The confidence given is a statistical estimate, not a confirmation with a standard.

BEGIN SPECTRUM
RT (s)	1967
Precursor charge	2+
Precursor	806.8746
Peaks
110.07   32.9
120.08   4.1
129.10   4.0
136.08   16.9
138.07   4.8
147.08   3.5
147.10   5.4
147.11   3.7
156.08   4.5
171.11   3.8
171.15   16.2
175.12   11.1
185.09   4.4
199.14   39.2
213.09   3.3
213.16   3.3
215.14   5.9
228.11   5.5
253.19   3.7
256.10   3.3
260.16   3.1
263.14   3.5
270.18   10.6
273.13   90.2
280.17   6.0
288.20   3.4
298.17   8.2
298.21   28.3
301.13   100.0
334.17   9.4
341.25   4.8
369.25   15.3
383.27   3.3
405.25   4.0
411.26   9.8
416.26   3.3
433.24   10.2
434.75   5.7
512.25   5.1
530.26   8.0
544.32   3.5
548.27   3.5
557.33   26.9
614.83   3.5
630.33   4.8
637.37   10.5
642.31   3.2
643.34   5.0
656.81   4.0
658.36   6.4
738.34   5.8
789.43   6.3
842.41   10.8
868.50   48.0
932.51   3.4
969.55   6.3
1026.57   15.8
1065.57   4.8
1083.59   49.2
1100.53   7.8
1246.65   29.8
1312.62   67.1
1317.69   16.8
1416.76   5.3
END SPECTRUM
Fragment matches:
175.12: y1
637.37: y5
1100.53: y9
1312.62: y11
656.81: y11^2
738.34: y12^2
301.13: b2
273.13: a2
185.09: int(PD-CO)
213.09: int(PD)
213.16: int(VI)
110.07: Imm-H
120.08: Imm-F
136.08: Imm-Y
Interpretation: HYPDNSFDVIYSR (90%)
PTMs: none
Elemental formula: C73H101N19O23
Calculated monoisotopic mass: 1611.7318 Da
Error: +1.8 ppm
Explained intensity: 42%
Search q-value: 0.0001
Observed mass: 1611.735 Da
Order not shown by the fragments: P3-D4, N5-D8, V9-S12

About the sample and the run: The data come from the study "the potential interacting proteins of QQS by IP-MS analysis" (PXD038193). The sample was taken from Arabidopsis thaliana. Digestion was done with trypsin. Peptides were fragmented with HCD and the spectra were recorded on LTQ.